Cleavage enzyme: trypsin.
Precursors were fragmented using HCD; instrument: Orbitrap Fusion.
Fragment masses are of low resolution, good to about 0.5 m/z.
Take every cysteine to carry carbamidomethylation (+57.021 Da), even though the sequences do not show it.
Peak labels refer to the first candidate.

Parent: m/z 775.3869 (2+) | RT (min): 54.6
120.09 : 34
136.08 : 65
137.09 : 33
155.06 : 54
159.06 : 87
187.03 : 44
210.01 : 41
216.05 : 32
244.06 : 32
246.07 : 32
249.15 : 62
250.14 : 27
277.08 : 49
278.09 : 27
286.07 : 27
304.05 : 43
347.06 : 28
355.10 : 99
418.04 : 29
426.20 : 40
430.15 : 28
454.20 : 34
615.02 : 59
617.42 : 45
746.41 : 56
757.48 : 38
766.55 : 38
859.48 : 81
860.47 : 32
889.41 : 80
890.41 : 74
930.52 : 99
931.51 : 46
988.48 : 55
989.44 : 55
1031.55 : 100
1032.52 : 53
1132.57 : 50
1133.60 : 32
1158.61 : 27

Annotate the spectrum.
155.06 y1 +K(+8.01)
355.10 y3 +TV
454.20 y4 +V
617.42 y5 +Y
746.41 y6 +E
859.48 y7 +L
430.15 y7++
930.52 y8 +A
1031.55 y9 +T
1132.57 y10 +T
304.05 b3 +DGM
418.04 b4 +N
286.07 b3-H2O
766.55 p-H2O++
136.08 imm Y
860.47 y7 iso1
931.51 y8 iso1
1032.52 y9 iso1
1133.60 y10 iso1

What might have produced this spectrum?
DGMNTTALEYVTVK(+8.01)
ID confidence: 99%

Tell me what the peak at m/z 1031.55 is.
The identity of the m/z 1031.55 peak is y9: the last 9 residues (TALEYVTVK), charge 1+.

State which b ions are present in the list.
b3 and b4.

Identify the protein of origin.
Trehalose-phosphatase (TPS2, P31688), residues 447 to 460.

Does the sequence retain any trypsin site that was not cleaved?
The peptide contains none.